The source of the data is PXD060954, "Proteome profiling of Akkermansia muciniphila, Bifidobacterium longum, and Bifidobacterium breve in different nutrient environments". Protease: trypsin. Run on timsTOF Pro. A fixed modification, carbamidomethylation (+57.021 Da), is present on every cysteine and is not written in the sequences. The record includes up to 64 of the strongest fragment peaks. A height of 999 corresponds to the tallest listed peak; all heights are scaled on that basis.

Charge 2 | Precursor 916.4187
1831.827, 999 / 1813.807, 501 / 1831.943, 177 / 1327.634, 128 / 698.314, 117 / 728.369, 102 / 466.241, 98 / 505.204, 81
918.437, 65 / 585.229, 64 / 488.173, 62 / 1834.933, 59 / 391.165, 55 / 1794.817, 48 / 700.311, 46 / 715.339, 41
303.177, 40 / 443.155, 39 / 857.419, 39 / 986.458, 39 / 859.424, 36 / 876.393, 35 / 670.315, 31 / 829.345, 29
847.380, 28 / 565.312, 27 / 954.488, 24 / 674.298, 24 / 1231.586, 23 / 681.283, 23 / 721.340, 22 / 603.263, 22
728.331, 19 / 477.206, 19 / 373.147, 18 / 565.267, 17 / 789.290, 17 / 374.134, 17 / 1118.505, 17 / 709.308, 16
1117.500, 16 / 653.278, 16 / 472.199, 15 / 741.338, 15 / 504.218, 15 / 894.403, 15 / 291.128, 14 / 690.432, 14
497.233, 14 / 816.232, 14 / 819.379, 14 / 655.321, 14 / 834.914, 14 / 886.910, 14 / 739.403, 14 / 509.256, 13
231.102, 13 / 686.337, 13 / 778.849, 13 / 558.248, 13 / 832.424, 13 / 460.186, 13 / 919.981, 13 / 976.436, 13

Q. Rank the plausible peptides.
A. QFDNPLMEEYVYQR
Certainty: 99%
Close rivals: n/a

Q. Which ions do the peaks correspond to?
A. 303.177 -> y_2; 373.147 -> b_3-H2O; 374.134 -> b_3-NH3; 391.165 -> b_3; 466.241 -> y_3; 477.206 -> a_4; 488.173 -> b_4-NH3; 505.204 -> b_4; 565.312 -> y_4; 585.229 -> b_5-NH3; 655.321 -> y_10-H2O^2+; 698.314 -> b_6-NH3; 715.339 -> b_6; 721.340 -> y_11^2+; 728.369 -> y_5; 778.849 -> y_12^2+; 829.345 -> b_7-NH3; 857.419 -> y_6; 986.458 -> y_7; 1117.500 -> y_8; 1118.505 -> y_8 isotope; 1327.634 -> y_10; 1831.827 -> p

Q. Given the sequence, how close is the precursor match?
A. The mass error is -1.0 ppm, as the calculated m/z is 916.4196.

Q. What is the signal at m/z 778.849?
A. m/z 778.849 is identified as y_12^2+, representing the last 12 residues (DNPLMEEYVYQR), charge 2+.